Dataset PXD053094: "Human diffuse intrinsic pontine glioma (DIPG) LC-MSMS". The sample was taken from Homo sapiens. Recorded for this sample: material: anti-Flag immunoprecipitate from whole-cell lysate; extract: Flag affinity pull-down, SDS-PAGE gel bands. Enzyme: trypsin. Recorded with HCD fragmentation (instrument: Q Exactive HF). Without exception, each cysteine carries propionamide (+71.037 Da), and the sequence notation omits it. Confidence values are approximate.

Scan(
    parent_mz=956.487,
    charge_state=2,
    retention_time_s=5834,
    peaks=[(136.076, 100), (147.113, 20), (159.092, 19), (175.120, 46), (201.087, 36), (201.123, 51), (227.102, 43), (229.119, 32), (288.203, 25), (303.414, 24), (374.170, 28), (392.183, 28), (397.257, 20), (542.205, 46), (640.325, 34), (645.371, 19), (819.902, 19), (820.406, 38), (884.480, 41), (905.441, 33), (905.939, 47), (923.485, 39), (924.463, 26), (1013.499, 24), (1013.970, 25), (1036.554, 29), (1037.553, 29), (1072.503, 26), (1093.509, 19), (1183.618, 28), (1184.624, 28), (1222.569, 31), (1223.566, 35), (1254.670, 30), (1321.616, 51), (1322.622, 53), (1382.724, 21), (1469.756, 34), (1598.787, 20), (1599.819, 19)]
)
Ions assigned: 147.11 (y(1) +K), 397.26 (y(3) +HL), 645.37 (y(5) +TF), 923.49 (y(7) +FM), 1036.55 (y(8) +L), 1183.62 (y(9) +F), 1254.67 (y(10) +A), 1382.72 (y(12) +GA), 1469.76 (y(13) +S), 1598.79 (y(14) +E), 201.09 (b(2) +EA), 1037.55 (y(8) iso1), 1184.62 (y(9) iso1)
Sequence: EAIESGAAFLFMTFHLK (99%)
Theoretical neutral mass: 1910.9601 Da
Organism: Homo sapiens
Order taken from the database: E1-A2, G6-A7, F11-M12, T13-F14, H15-L16